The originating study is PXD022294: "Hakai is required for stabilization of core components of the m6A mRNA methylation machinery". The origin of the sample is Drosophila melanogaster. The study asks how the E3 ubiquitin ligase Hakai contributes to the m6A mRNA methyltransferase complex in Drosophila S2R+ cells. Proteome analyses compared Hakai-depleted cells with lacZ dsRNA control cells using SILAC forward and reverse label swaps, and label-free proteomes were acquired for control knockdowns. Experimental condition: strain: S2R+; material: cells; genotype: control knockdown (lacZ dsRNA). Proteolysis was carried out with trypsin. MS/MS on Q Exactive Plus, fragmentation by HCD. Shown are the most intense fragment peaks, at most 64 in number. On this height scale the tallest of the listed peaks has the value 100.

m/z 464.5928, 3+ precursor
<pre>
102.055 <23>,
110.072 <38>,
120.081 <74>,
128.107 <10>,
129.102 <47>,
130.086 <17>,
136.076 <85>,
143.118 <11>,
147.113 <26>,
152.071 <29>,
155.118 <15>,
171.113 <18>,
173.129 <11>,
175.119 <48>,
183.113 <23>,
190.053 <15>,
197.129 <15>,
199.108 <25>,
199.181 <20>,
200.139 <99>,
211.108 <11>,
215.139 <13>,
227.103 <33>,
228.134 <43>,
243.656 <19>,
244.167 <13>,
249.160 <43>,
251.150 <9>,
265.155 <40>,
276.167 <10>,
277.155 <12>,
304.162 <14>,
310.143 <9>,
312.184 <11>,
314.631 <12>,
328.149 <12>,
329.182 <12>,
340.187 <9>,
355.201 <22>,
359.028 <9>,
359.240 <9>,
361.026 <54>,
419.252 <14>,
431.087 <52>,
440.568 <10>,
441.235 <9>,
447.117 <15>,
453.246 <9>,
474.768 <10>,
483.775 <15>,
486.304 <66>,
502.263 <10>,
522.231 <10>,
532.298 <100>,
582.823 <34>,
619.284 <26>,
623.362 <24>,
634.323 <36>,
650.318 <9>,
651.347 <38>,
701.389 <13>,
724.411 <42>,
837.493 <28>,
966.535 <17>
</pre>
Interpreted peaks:
532.298 → y9(2+)
200.139 → a2
486.304 → y4
175.119 → y1
228.134 → b2
724.411 → y6
110.072 → imm(H)
582.823 → y10(2+)
227.103 → PE internal
837.493 → y7
199.108 → TP internal
623.362 → y5
102.055 → imm(E)
355.201 → y9(3+)
243.656 → y4(2+)
171.113 → TP-CO internal
966.535 → y8
197.129 → LT-H2O internal
483.775 → y8(2+)
419.252 → y7(2+)
215.139 → LT internal
329.182 → b3
328.149 → TPE internal
211.108 → b2-NH3
312.184 → y5(2+)
474.768 → y8-H2O(2+)
276.167 → y2
502.263 → b9(2+)
441.235 → LTPE internal
340.187 → PEI internal
Best candidate: NLTPEITHPLTR
ID confidence: 99%
Alternative assignments: none
Modified residues: none | Elemental formula: C61H102N18O19 | Calculated monoisotopic mass: 1390.7569 Da | Mass error: -0.2 ppm | Matched intensity: 50% | Bond coverage: 10 of 11 | Measured neutral mass: 1390.757 Da | Residues whose order the peaks leave open: N1-L2